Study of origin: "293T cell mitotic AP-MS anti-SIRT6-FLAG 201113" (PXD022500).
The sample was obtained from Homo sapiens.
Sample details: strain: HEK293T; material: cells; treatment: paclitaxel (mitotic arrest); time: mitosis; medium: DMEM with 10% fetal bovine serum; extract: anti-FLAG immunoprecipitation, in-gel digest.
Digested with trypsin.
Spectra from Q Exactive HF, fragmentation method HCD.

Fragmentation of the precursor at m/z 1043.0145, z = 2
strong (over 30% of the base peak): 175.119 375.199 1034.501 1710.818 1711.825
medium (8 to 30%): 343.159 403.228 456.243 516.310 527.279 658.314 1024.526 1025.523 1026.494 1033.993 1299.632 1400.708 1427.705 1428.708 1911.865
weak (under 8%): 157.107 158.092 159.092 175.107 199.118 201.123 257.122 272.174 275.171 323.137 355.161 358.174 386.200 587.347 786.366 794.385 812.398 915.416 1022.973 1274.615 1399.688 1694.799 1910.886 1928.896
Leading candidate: RSLGYAYVNFQQPADAER [strong]
PTMs: none
Formula: C92H137N27O29
Theoretical neutral mass: 2084.0076 Da
Precursor mass error: +3.3 ppm
Explained intensity: 69%
Cleavages seen: 7 of 17
Precursor neutral mass: 2084.014 Da
Stretches of unproven order: S2-Y7, V8-N9, F10-Q11, P13-D15, A16-E17
Fragment ions: 157.107 is y1-H2O, 158.092 is y1-NH3, 175.119 is y1, 201.123 is internal SL, 257.122 is internal QQ, 355.161 is internal PADA, 358.174 is y3-NH3, 375.199 is y3, 658.314 is y6, 786.366 is y7, 794.385 is b7-NH3, 1024.526 is b9, 1033.993 is parent-H2O++, 1034.501 is parent-NH3++, 1274.615 is y11, 1299.632 is b11, 1427.705 is b12, 1710.818 is b15, 1711.825 is b15 13C, 1910.886 is b17, 1911.865 is y17-NH3, 1928.896 is y17